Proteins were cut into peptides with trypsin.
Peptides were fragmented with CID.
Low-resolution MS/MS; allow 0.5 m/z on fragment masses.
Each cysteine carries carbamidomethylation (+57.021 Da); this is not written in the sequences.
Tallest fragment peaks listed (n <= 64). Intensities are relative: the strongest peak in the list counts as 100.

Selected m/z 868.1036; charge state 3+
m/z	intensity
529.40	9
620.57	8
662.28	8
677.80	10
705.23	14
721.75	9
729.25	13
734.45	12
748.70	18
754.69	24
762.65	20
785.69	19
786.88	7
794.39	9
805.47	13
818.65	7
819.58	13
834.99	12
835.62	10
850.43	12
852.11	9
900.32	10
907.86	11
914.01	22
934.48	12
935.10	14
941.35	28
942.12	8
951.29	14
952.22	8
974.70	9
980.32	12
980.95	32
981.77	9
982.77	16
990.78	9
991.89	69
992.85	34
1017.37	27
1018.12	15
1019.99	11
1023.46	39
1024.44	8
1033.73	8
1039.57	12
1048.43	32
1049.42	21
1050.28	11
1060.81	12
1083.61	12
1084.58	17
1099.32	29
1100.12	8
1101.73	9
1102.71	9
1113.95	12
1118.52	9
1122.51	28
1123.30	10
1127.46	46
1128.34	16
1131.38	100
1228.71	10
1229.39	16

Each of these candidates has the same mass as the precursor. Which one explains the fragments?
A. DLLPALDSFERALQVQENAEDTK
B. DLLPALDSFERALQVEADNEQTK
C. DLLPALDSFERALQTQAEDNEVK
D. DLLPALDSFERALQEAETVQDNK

DLLPALDSFERALQVEADNEQTK, labeled B.

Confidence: 0.99
Peak assignments:
1131.38,y20++
785.69,b14++
935.10,b17++
805.47,y7
934.48,y8
1113.95,b20++
1083.61,b10-H2O
834.99,b15++
734.45,y6
1228.71,b22++
1101.73,b10
990.78,y17++
620.57,b11-H2O++